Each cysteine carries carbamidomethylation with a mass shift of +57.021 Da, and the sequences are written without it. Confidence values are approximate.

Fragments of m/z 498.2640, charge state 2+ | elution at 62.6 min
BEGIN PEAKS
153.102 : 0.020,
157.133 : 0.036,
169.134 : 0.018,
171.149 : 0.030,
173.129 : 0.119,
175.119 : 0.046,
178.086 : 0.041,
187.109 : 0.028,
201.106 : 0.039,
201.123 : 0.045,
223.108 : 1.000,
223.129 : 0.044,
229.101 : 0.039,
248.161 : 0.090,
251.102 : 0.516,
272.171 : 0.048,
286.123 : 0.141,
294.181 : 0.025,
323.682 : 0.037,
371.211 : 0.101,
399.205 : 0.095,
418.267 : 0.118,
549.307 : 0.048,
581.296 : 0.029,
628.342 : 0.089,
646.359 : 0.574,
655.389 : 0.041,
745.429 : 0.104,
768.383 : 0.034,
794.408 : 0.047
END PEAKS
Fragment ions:
248.16	y2 +TK
418.27	y4 +GL
549.31	y5 +M
646.36	y6 +P
323.68	y6^2
745.43	y7 +V
251.10	b2 +SY
201.12	y4-NH3^2
223.11	a2
201.11	internal-PM-CO
229.10	internal-PM
286.12	internal-PMG
399.21	internal-PMGL
Proposed sequence: SYVPMGLTK 0.99
Modifications: none
Chemical formula: C45H74N10O13S
Monoisotopic mass: 994.5158 Da
Explained intensity: 78%
Bonds covered: 5 of 8
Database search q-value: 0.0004
Precursor neutral mass: 994.513 Da
Order not shown by the fragments: S1-Y2, G6-L7, T8-K9

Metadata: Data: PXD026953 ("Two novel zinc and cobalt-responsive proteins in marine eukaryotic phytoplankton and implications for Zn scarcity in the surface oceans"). Sample details: organism: Thalassiosira pseudonana; strain: CCMP1335; material: whole cells; treatment: cobalt added (no zinc); time: log phase; medium: EDTA-buffered trace metal seawater medium. Peptides were generated by digestion with trypsin. The spectra were recorded on Q Exactive.